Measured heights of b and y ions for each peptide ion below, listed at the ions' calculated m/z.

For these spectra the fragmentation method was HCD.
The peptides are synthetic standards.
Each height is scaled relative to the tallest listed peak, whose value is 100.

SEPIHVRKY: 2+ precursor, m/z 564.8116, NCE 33
217.082 14 b2,
310.176 2 y2,
314.135 6 b3,
351.706 31 y5 2+,
408.248 7 y6 2+,
456.774 100 y7 2+,
466.277 8 y3,
474.275 3 b8 2+,
564.278 3 b5,
663.346 1 b6,
702.405 55 y5,
815.489 13 y6,
912.541 46 y7

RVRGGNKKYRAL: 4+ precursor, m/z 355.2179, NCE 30
132.102 2 y1,
203.139 2 y2,
206.643 4 b3 2+,
256.177 5 b2,
263.664 4 b5 2+,
299.523 31 b8 3+,
317.191 8 y8 3+,
320.686 28 b6 2+,
325.703 5 y5 2+,
336.198 3 y9 3+,
353.877 3 b9 3+,
359.240 11 y3,
384.733 54 b7 2+,
389.750 2 y6 2+,
405.911 2 b10 3+,
421.254 2 y11 3+,
429.590 2 b11 3+,
448.780 5 b8 2+,
503.793 2 y9 2+,
522.303 100 y4,
526.321 2 b5,
640.364 2 b6,
650.398 17 y5

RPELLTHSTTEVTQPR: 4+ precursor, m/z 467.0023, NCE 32
136.589 2 y2 2+,
175.119 21 y1,
251.143 7 y4 2+,
254.161 6 b2,
272.172 68 y2,
365.198 2 y6 2+,
383.204 18 b3,
400.230 35 y3,
424.243 17 b7 2+,
466.246 1 y8 2+,
467.759 23 b8 2+,
489.260 7 b13 3+,
496.288 11 b4,
501.278 100 y4,
518.283 11 b9 2+,
568.807 11 b10 2+,
600.346 18 y5,
609.372 7 b5,
633.328 50 b11 2+,
682.862 6 b12 2+,
710.420 15 b6,
729.389 3 y6,
733.386 1 b13 2+,
847.478 9 b7,
934.510 4 b8,
1035.558 1 b9

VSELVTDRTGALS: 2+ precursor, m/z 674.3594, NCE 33
106.050 4 y1,
187.108 26 b2,
219.134 18 y2,
316.150 47 b3,
429.234 41 b4,
448.240 1 y5,
528.303 4 b5,
529.777 2 b10 2+,
565.296 2 b11 2+,
604.341 14 y6,
719.368 17 y7,
820.416 100 y8,
900.479 3 b8,
919.484 70 y9,
1001.526 2 b9,
1032.568 26 y10,
1058.548 4 b10,
1129.585 24 b11,
1161.611 12 y11,
1248.643 11 y12

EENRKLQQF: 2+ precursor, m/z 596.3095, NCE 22
259.092 6 b2,
294.145 38 y2,
422.203 18 y3,
467.267 52 y7 2+,
513.770 100 b8 2+,
529.237 12 b4,
531.788 26 y8 2+,
657.331 14 b5,
770.416 40 b6,
898.474 61 b7

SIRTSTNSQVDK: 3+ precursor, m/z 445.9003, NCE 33
147.113 100 y1,
179.116 3 b3 2+,
201.123 14 b2,
229.640 3 b4 2+,
262.140 95 y2,
288.653 4 y5 2+,
357.224 31 b3,
361.208 78 y3,
380.701 3 b7 2+,
424.217 11 b8 2+,
458.272 23 b4,
537.781 3 b10 2+,
545.304 59 b5,
568.289 23 y10 2+,
576.299 56 y5,
624.831 3 y11 2+,
646.352 48 b6,
690.342 30 y6,
760.395 32 b7,
791.389 3 y7,
847.427 11 b8,
975.485 2 b9